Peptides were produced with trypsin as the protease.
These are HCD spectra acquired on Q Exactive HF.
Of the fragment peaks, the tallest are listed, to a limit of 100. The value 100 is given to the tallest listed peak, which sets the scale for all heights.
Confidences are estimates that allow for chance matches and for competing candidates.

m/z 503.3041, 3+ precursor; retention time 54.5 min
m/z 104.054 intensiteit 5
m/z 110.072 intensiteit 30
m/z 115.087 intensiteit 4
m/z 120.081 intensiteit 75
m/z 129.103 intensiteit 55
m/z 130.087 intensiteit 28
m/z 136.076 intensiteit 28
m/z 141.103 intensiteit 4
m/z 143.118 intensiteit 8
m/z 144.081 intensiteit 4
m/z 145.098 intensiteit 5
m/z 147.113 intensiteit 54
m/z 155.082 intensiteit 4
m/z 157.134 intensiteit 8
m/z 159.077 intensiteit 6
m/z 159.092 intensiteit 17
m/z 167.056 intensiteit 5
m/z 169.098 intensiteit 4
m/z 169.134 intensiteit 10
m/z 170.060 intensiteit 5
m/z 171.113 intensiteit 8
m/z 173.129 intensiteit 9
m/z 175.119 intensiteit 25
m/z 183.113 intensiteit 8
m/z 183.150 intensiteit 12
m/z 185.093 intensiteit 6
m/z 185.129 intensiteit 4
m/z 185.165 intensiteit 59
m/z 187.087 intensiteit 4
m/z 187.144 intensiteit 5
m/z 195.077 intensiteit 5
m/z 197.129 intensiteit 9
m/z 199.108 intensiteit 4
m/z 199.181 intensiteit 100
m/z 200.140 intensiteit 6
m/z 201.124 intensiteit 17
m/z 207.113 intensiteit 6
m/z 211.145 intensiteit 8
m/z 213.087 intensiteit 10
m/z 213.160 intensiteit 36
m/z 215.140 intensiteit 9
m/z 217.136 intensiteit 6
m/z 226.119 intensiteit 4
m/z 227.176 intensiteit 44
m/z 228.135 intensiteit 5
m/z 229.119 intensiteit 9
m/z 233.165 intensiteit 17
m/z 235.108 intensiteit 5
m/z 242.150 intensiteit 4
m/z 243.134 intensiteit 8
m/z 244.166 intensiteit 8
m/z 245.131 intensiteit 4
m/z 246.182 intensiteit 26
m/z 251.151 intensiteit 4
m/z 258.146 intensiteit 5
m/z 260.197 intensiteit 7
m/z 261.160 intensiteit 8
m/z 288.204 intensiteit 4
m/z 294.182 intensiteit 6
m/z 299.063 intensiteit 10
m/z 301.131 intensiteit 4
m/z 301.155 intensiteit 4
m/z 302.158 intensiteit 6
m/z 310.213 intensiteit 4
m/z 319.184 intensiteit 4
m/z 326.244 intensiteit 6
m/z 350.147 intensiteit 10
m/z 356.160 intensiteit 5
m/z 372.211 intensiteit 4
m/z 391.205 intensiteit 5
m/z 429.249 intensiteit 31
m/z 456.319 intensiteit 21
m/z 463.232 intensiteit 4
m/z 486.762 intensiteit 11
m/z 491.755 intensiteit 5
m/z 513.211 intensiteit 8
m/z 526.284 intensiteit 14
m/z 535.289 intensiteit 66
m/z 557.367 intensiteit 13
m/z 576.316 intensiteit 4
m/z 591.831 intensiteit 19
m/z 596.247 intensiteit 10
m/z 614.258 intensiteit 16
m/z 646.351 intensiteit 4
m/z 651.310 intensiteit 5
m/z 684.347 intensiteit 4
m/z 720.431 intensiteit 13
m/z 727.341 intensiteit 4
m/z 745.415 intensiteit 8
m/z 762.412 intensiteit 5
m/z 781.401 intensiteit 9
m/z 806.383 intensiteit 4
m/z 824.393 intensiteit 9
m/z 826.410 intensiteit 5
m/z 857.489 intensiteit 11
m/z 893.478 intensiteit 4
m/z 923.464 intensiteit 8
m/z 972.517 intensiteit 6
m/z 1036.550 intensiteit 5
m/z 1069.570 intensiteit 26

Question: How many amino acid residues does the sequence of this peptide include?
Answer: Peptide length = 13 residues.

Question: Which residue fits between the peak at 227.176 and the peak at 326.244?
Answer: Here the gap is 99.068, a match for valine (V) with its residue mass of 99.068.

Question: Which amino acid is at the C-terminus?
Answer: Lysine (K).

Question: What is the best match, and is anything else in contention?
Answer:
1. ILVLPDHYTPIVK [0.99]

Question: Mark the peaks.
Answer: 147.11 = y1; 246.18 = y2; 456.32 = y4; 557.37 = y5; 720.43 = y6; 857.49 = y7; 429.25 = y7^2; 972.52 = y8; 486.76 = y8^2; 1069.57 = y9; 535.29 = y9^2; 591.83 = y10^2; 227.18 = b2; 326.24 = b3; 129.10 = y1-H2O; 130.09 = y1-NH3; 526.28 = y9-H2O^2; 199.18 = a2; 171.11 = TP-CO internal; 183.15 = LP-CO internal; 185.09 = PD-CO internal; 185.17 = LV-CO internal; 199.11 = TP internal; 211.15 = LP internal; 213.09 = PD internal; 213.16 = LV internal; 301.13 = HY internal; 310.21 = VLP internal; 350.15 = PDH internal; 463.23 = LPDH internal; 513.21 = PDHY internal; 614.26 = PDHYT internal; 110.07 = imm(H); 136.08 = imm(Y)

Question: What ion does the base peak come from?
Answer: m/z 199.181 is due to a2, that is, the first 2 residues (IL), charge 1+, minus CO.

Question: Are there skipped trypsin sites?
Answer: No site was missed.

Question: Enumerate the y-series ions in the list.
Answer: y1, y2, y4, y5, y6, y7, y8, y9 and y10.